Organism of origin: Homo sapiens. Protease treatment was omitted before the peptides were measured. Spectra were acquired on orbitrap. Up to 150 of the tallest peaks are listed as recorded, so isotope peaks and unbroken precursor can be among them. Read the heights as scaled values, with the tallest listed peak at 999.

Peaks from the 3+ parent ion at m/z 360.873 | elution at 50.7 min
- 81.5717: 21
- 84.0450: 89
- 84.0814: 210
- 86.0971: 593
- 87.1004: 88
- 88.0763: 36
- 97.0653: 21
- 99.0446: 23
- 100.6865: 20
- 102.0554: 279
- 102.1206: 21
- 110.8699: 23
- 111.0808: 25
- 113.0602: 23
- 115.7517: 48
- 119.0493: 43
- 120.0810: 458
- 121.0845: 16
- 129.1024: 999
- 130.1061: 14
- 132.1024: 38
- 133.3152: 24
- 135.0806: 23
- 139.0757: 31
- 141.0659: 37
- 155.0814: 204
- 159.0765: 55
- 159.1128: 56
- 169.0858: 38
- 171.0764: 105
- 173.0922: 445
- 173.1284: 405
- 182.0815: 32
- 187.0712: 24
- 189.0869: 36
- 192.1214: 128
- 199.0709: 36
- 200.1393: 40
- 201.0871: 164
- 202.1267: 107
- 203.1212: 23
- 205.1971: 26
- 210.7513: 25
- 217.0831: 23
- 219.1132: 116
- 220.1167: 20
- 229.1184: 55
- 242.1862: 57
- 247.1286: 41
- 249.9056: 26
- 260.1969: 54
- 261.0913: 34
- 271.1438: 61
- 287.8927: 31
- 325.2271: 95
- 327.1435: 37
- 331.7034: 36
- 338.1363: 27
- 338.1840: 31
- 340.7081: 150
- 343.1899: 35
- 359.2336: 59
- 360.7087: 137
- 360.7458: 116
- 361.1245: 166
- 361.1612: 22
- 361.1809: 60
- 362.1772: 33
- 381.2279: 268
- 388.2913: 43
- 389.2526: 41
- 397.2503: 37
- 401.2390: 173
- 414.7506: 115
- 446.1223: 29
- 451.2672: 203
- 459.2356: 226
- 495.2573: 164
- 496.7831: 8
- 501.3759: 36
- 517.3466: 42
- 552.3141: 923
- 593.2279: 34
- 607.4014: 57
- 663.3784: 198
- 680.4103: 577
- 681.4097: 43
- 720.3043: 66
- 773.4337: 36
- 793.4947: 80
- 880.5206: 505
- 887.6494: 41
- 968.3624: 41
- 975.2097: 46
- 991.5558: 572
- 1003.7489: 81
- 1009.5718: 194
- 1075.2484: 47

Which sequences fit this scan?
- AESLKTLRY: 99%

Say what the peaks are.
182.0815 (y1); 338.1840 (y2); 451.2672 (y3); 552.3141 (y4); 680.4103 (y5); 340.7081 (y5^2+); 793.4947 (y6); 397.2503 (y6^2+); 880.5206 (y7); 1009.5718 (y8); 201.0871 (b2); 663.3784 (y5-NH3); 331.7034 (y5-H2O^2+); 991.5558 (y8-H2O); 173.0922 (a2); 189.0869 (internal ES-CO); 199.0709 (internal ES-H2O); 217.0831 (internal ES); 242.1862 (internal LK); 84.0450 (immonium E-H2O); 84.0814 (immonium K-NH3); 86.0971 (immonium L/I); 102.0554 (immonium E); 87.1004 (immonium L/I iso1); 681.4097 (y5 iso1)

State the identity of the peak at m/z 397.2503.
The m/z 397.2503 peak is y6^2+, meaning the last 6 residues (LKTLRY), charge 2+.

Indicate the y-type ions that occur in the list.
y1, y2, y3, y4, y5, y6, y7 and y8.

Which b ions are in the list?
b2.